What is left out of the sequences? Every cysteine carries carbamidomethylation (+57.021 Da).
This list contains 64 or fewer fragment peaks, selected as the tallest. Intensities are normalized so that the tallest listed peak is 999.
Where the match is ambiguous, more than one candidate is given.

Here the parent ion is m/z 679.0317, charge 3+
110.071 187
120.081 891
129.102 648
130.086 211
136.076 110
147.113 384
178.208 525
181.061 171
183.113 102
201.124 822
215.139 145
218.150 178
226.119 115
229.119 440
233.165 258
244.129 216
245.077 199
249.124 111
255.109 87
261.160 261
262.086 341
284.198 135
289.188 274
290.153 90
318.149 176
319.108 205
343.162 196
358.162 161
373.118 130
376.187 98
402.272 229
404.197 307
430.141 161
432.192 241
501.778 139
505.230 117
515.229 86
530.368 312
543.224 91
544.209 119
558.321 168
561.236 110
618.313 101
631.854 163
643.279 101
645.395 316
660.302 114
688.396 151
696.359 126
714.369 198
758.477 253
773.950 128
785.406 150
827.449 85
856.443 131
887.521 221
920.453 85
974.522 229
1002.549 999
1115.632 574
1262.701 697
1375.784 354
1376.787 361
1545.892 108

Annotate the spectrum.
147.113 is y1 +K, 218.150 is y2 +A, 289.188 is y3 +A, 402.272 is y4 +I, 530.368 is y5 +K, 645.395 is y6 +D, 758.477 is y7 +I, 887.521 is y8 +E, 1002.549 is y9 +D, 501.778 is y9²⁺, 1115.632 is y10 +I, 558.321 is y10²⁺, 1262.701 is y11 +F, 631.854 is y11²⁺, 1375.784 is y12 +I, 688.396 is y12²⁺, 1545.892 is y14 +GI, 229.119 is b2 +VE, 343.162 is b3 +N, 660.302 is b6 +M(ox)GI, 920.453 is b8 +IF, 129.102 is y1-H2O, 130.086 is y1-NH3, 643.279 is b6-NH3, 201.124 is a2, 233.165 is int. IF-CO, 244.129 is int. DK, 245.077 is int. DE, 261.160 is int. IF, 262.086 is int. NM(ox), 284.198 is int. GII, 318.149 is int. M(ox)GI, 319.108 is int. NM(ox)G, 358.162 is int. IDE, 376.187 is int. FID, 432.192 is int. NM(ox)GI, 505.230 is int. FIDE, 120.081 is Imm-F, 1376.787 is y12 M+1

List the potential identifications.
VENM(ox)GIIFIDEIDKIAAK [firm, 99%]

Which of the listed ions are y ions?
y1, y2, y3, y4, y5, y6, y7, y8, y9, y10, y11, y12 and y14.

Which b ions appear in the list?
b2, b3, b6 and b8.

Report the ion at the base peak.
The annotation at m/z 1002.549 is y9, which stands for the last 9 residues (DEIDKIAAK), charge 1+.

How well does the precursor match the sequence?
theoretical_mz=679.0309; error=+1.2 ppm.